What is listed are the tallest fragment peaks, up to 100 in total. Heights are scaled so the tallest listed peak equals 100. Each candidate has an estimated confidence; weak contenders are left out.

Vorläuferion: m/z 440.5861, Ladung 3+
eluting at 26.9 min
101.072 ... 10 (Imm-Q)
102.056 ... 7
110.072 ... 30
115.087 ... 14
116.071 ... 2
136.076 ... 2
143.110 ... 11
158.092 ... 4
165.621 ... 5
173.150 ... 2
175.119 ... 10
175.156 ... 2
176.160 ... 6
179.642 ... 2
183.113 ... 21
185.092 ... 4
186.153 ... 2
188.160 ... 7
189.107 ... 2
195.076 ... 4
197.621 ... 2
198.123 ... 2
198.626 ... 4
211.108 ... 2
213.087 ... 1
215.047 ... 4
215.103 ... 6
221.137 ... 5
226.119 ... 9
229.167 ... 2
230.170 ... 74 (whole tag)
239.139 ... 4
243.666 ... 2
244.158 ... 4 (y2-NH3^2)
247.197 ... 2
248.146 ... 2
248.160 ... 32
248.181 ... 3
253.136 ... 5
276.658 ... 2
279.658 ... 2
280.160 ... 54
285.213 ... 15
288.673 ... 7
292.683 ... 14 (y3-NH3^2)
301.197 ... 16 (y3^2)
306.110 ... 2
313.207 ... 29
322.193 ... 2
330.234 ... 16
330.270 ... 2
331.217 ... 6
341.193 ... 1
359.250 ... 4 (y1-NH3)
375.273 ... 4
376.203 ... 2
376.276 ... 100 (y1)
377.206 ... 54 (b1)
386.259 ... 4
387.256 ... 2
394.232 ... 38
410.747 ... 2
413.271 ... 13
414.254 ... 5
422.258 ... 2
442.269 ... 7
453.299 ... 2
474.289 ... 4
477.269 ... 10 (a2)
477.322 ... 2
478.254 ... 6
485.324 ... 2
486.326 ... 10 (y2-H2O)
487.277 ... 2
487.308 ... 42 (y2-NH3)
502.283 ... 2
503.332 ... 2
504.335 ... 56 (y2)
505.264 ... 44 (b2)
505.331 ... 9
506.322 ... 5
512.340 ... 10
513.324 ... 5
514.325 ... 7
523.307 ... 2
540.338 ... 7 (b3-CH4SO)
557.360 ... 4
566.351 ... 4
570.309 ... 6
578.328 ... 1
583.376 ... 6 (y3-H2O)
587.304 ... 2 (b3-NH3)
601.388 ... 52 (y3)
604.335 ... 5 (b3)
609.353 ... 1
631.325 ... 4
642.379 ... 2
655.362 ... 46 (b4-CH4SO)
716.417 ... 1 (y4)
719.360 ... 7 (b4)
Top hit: [TMT6plex]-M[Oxidation]QVDPQK[TMT6plex]
Est. probability: 0.99
PTMs: a TMT 6/10/11-plex tag on the N-terminus, oxidation on M1 and a TMT 6/10/11-plex tag on K7
Monoisotopic mass: 1318.7321 Da
Bond coverage: 6 of 6
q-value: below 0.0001
Protein: Solute carrier family 25 member 3 (Slc25a3, Q8VEM8)
Protein positions: 88-94
Order not fixed by the main ion series: none

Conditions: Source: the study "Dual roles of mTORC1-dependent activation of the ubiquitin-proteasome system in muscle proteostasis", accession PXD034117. The sample was sourced from Mus musculus. The enzyme used for digestion was trypsin. The instrument used was Q Exactive HF.